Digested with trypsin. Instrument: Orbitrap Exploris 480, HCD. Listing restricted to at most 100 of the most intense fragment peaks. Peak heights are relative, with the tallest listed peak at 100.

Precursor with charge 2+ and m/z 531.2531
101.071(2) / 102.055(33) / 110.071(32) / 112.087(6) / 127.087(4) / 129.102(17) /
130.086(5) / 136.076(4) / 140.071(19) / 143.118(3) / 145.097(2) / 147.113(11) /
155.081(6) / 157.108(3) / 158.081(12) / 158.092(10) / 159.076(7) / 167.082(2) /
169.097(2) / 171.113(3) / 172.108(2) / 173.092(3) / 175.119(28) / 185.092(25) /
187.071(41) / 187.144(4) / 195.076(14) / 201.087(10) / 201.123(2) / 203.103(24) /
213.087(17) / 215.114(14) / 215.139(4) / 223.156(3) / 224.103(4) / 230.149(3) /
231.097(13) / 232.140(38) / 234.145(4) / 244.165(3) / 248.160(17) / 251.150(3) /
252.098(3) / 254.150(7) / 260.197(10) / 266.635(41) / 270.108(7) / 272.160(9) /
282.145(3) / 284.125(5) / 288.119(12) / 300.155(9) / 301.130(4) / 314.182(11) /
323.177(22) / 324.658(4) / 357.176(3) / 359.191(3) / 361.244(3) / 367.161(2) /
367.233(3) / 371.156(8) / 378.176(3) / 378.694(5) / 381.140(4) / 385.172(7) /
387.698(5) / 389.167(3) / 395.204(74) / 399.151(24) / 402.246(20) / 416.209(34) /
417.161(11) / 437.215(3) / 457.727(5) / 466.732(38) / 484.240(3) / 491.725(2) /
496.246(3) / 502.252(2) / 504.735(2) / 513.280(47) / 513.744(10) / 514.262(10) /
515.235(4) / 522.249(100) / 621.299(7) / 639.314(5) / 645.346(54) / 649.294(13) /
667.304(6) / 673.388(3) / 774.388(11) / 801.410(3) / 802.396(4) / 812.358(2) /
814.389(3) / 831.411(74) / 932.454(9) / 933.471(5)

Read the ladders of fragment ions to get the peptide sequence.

Since the precursor at m/z 531.2531 has charge 2+, its neutral mass is 1060.492 Da.

Series: y; read from: C-terminus; start: water plus a proton (19.018):
y1 175.119: +156.101 = R
y2 232.140: +57.021 = G
y3 395.204: +163.064 = Y
y5 645.346: +250.142 = a gap (could be H + L/I, in either order)
y6 774.388: +129.042 = E
y7 831.411: +57.023 = G
y8 932.454: +101.043 = T
Going from the last y ion to the whole peptide (MH+): 129.04 = E

Starting from a proton (1.007), the b series reads from the N-terminus:
b2 231.097: +230.090 = a gap (could be E + T, or M + V, in either order)
b3 288.119: +57.022 = G
b4 417.161: +129.042 = E
b6 667.304: +250.143 = a gap (could be H + L/I, in either order)
Whole peptide (MH+, less water) minus the last b ion: 376.18 = an unresolved gap

So far the sequence reads ETGE(250.143 Da)YGR, with masses in place of the unread parts.

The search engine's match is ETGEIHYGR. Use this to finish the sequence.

250.143: IH, 250.143 by calculation
The peptide's calculated mass is 1060.494 Da.

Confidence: firm
Ion assignments: [(102.055, "a_1"), (110.071, "Imm-H"), (112.087, "Imm-R-17"), (136.076, "Imm-Y"), (157.108, "y_1-18"), (158.092, "y_1-17"), (159.076, "int. TG"), (175.119, "y_1"), (187.071, "int. GE"), (203.103, "a_2"), (213.087, "b_2-18"), (215.114, "y_2-17"), (223.156, "int. IH-28"), (231.097, "b_2"), (232.140, "y_2"), (251.150, "int. IH"), (266.635, "y_4(2+)"), (270.108, "b_3-18"), (282.145, "int. GEI-18"), (288.119, "b_3"), (300.155, "int. GEI"), (301.130, "int. HY"), (323.177, "y_5(2+)"), (378.176, "y_3-17"), (378.694, "y_6-18(2+)"), (387.698, "y_6(2+)"), (389.167, "a_4"), (395.204, "y_3"), (399.151, "b_4-18"), (416.209, "y_7(2+)"), (417.161, "b_4"), (437.215, "int. GEIH"), (457.727, "y_8-18(2+)"), (466.732, "y_8(2+)"), (515.235, "y_4-17"), (522.249, "p-18(2+)"), (645.346, "y_5"), (649.294, "b_6-18"), (667.304, "b_6"), (774.388, "y_6"), (812.358, "b_7-18"), (814.389, "y_7-17"), (831.411, "y_7"), (932.454, "y_8")]